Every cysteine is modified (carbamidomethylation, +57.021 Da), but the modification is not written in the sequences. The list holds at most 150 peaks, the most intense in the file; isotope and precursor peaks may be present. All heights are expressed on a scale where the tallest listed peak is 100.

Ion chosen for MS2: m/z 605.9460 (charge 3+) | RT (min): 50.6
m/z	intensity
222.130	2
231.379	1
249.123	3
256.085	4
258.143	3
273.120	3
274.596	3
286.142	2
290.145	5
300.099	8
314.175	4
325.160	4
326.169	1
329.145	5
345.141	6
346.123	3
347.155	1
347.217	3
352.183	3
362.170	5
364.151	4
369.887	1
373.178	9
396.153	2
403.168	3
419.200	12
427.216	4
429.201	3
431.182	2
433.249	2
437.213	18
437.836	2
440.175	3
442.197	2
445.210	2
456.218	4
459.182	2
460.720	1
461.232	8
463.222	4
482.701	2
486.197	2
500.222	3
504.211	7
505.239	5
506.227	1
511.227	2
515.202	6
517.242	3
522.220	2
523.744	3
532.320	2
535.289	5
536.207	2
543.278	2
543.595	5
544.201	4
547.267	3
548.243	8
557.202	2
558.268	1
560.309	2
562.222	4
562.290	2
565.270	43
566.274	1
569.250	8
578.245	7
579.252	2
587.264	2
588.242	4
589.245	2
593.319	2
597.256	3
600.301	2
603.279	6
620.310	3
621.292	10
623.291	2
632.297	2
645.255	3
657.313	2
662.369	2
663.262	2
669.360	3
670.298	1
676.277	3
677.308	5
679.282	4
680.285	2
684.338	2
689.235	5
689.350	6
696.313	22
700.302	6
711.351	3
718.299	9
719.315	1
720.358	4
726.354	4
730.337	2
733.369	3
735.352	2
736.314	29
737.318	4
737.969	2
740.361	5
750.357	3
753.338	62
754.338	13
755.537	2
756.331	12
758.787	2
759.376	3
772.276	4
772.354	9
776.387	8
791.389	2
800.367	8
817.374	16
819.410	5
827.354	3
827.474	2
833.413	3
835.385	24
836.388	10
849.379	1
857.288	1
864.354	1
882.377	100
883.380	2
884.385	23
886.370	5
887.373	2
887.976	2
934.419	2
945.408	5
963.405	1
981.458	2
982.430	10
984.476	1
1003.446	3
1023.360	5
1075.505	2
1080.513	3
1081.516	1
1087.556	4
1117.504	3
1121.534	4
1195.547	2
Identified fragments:
int(TF)	249.123
y2-17	273.120
int(VEG)	286.142
y2	290.145
int(FVD)	362.170
int(DTF)	364.151
y3-18	419.200
y3	437.213
int(DTFV)	463.222
b5-18	504.211
b5	522.220
y4-18	547.267
y4-17	548.243
y4	565.270
y4 13C	566.274
b6-18	603.279
b6	621.292
y5-17	679.282
y5-17 13C	680.285
y5	696.313
b7-18	718.299
b7	736.314
b7 13C	737.318
y6	753.338
y6 13C	754.338
b8-18	817.374
b8	835.385
b8 13C	836.388
y7-18	864.354
y7	882.377
y7 13C	883.380
y8	981.458
y9	1080.513
y9 13C	1081.516
y10	1195.547
Best match: GTDTFVDVVEGMQFDR (99%)
Formula: C78H118N20O28S | Calculated mass: 1814.8145 Da | Bond coverage: 10 of 15 | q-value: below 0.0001 | Precursor neutral mass: 1814.816 Da

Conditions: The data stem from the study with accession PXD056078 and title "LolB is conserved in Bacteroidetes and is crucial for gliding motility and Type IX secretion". Source organism: Flavobacterium johnsoniae. For digestion, trypsin was used. Spectrometer: timsTOF Pro.